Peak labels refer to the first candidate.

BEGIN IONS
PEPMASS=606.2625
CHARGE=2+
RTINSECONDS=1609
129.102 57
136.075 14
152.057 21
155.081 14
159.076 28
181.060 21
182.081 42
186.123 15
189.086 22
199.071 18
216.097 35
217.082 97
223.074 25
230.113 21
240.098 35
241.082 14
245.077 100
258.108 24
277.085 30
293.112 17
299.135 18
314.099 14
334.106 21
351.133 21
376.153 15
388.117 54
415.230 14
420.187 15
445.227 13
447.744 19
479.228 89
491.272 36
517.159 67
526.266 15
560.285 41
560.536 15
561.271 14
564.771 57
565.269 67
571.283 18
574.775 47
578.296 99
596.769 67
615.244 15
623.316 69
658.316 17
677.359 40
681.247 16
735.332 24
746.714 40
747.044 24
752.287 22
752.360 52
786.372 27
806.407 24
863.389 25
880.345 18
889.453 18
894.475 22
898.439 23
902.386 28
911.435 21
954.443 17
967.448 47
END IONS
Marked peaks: 182.081 y1 +Y | 623.316 y5 | 752.360 y6 +E | 967.448 y8 +SQ | 245.077 b2 +DE | 902.386 b8 | 293.112 y2-NH3 | 420.187 y3-H2O | 735.332 y6-NH3 | 863.389 y7-NH3 | 314.099 b3-H2O | 217.082 a2 | 136.075 imm. Y
Peptide: DESQEGKQQY - secure, 99%
Elemental formula: C49H74N14O22
Protein's organism: Homo sapiens
Measured neutral mass: 1210.510 Da
Order taken from the database: D1-E2, S3-Q4, G6-Q8

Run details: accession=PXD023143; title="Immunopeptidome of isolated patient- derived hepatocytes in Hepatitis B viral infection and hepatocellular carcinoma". Organism(s): Homo sapiens. Sample conditions: extract: HLA-I bound peptides (immunoprecipitation). No enzymatic digestion preceded the measurement of these peptides. Spectra from Orbitrap Fusion Lumos, fragmentation method HCD.